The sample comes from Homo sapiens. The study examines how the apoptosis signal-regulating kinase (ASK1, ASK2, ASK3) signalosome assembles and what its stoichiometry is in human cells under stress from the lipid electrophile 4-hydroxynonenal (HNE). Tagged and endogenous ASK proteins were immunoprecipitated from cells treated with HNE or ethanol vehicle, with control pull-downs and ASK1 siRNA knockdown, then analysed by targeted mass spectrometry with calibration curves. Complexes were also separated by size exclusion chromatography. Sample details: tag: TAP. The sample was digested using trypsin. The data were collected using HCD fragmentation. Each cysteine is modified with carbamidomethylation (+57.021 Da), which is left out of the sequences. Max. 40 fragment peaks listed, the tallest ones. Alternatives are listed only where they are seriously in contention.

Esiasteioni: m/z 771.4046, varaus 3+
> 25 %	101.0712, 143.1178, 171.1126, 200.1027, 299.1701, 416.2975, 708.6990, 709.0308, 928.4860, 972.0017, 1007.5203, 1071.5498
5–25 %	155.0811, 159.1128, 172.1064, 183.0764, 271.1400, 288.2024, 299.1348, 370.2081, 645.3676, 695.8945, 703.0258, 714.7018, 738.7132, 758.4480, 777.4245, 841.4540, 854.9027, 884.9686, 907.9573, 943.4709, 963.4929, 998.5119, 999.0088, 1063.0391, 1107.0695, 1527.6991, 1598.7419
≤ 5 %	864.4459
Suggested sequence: VAQASSSQYFRESILNDIRK
ID confidence: secure
Modifications: none | Calculated mass: 2311.1921 Da | Explained intensity: 78% | Protein's organism: Homo sapiens | Observed mass: 2311.192 Da
Labelled peaks: {"416.2975": "y3", "645.3676": "y5", "758.4480": "y6", "695.8945": "y11 2+", "777.4245": "y12 2+", "841.4540": "y13 2+", "884.9686": "y14 2+", "928.4860": "y15 2+", "972.0017": "y16 2+", "1007.5203": "y17 2+", "1071.5498": "y18 2+", "714.7018": "y18 3+", "1107.0695": "y19 2+", "171.1126": "b2", "299.1701": "b3", "370.2081": "b4", "963.4929": "y16-NH3 2+", "998.5119": "y17-H2O 2+", "999.0088": "y17-NH3 2+", "1063.0391": "y18-NH3 2+", "143.1178": "a2", "172.1064": "internal AQ-CO", "200.1027": "internal AQ", "271.1400": "internal AQA", "101.0712": "immonium Q"}